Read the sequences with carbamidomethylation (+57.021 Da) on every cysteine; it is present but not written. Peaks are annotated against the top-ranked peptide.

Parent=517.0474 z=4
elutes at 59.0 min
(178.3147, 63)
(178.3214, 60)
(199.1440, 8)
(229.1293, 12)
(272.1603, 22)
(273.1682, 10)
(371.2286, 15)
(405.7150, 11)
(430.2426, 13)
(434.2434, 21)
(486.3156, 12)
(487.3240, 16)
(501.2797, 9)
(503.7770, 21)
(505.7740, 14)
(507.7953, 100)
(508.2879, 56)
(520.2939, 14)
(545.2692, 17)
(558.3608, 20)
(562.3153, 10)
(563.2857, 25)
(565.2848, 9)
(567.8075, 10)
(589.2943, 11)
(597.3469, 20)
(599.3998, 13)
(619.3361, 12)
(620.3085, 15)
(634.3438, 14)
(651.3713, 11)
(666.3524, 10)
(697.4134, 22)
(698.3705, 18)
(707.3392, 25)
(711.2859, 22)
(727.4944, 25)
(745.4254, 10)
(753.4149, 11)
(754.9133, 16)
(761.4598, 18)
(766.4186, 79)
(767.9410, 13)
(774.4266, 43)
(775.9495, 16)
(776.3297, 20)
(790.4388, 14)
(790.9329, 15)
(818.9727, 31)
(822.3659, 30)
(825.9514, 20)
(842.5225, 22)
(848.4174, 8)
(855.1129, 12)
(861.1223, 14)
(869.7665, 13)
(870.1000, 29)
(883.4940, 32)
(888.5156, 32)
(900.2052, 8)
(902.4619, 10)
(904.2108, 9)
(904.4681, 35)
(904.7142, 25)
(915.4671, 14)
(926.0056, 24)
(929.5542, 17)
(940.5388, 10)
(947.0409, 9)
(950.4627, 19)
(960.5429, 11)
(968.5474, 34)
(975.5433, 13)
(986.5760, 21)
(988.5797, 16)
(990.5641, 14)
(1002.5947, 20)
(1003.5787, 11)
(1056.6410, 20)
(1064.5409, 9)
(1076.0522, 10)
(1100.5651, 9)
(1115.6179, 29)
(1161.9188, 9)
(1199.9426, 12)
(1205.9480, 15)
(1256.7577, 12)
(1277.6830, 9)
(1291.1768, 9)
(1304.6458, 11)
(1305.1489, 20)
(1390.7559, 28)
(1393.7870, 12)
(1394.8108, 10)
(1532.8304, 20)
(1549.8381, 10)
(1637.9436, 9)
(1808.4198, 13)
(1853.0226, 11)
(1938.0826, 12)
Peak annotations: {"199.14": "b2+", "272.16": "internal-TVA", "371.23": "internal-VTVA", "405.72": "z7++", "430.24": "z4+", "486.32": "c5-H+", "487.32": "c5+", "505.77": "z9++", "545.27": "z5+", "558.36": "c6+", "562.32": "z10++", "619.34": "z11++", "697.41": "c14++", "698.37": "z13++", "754.91": "z14++", "761.46": "c15++", "790.44": "z15++", "818.97": "c16++", "825.95": "z16++", "883.49": "y17++", "926.01": "z18++", "968.55": "c19++", "975.54": "z19++", "1056.64": "c11+", "1256.76": "c13+"}
Peptide: VVTVAALGTNISIHKDEIGK [near certain]
Elemental formula: C91H157N25O29
Calculated mass: 2064.1579 Da
Explained intensity: 23%
Bond coverage: 15 of 19
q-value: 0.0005
Protein match: IgGFc-binding protein (FCGBP, Q9Y6R7)
Measured neutral mass: 2064.160 Da

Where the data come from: The origin of the sample is Homo sapiens. Sample conditions: method: Orbitrap Fusion Lumos, trypsin digest, EThcD. Cleaved with trypsin. Spectra were acquired by EThcD fragmentation.